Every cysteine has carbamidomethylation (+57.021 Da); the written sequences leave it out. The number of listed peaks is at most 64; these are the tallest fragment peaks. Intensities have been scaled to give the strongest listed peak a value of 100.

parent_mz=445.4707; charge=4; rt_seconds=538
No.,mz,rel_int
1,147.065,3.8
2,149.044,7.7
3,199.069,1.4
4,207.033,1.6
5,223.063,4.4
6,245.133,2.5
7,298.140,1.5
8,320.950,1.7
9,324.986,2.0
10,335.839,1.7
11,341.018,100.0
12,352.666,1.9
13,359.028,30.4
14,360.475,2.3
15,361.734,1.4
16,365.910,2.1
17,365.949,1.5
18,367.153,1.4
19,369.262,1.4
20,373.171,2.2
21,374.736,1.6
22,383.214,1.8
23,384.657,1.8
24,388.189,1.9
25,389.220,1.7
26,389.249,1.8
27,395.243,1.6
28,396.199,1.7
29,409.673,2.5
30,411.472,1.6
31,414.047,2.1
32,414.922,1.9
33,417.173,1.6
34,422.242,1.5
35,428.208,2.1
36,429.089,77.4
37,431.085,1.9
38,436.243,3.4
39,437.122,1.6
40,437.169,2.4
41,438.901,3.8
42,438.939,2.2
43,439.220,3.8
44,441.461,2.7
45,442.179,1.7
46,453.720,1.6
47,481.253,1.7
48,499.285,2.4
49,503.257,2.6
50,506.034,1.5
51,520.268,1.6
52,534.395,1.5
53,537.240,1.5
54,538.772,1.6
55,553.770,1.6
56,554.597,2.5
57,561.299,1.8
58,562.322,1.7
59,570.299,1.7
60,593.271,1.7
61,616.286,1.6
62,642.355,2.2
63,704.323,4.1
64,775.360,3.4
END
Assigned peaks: 704.323: b6 | 775.360: b7 | 352.666: b6^2+ | 561.299: y4 | 389.249: y2 | 537.240: b10-NH3^2+
Proposed sequence: DKYEPAAVSEQGDKK[GG] (0.70) / DKYEPAAVSEQGDK[GG]K (0.20)
Same sequence; the site is what is uncertain.

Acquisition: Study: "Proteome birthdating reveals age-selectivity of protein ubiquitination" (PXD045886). The sample originates from Homo sapiens. Experimental condition: treatment: vehicle (DMSO). Digestion enzyme: trypsin. Spectra were acquired by HCD fragmentation; the instrument was Orbitrap Fusion Lumos.